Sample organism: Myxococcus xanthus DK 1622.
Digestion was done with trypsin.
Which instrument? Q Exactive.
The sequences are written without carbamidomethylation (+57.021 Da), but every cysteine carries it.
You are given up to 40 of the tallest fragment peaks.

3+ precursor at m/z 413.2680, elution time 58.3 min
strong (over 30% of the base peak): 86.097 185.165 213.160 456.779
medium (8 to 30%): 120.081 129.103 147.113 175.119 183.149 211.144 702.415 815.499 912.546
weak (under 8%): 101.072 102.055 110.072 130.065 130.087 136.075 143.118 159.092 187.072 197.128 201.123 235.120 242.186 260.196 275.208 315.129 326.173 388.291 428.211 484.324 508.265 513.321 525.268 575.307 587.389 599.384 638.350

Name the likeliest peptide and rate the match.
* LVLPLDAQLKK (confidence 0.99)

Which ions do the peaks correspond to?
86.097: imm. L/I, 185.165: a2+, 456.779: y8++, 213.160: b2+, 129.103: y1-H2O+, 183.149: int LP-CO, 702.415: y6+, 815.499: y7+, 147.113: y1+, 211.144: int LP, 912.546: y8+, 130.087: y1-NH3+, 587.389: y5+, 638.350: int PLDAQL, 326.173: int PLD, 513.321: y9++, 275.208: y2+, 428.211: int LDAQ, 242.186: int LK, 101.072: imm. Q, 388.291: y3+, 187.072: int DA, 525.268: int PLDAQ, 315.129: int DAQ

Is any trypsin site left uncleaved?
1, located after K10.

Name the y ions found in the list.
y1, y2, y3, y5, y6, y7, y8 and y9.

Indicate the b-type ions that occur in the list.
b2.

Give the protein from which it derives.
Biopolymer transporter ExbD (MXAN_3005, Q1D809), residues 124 to 134.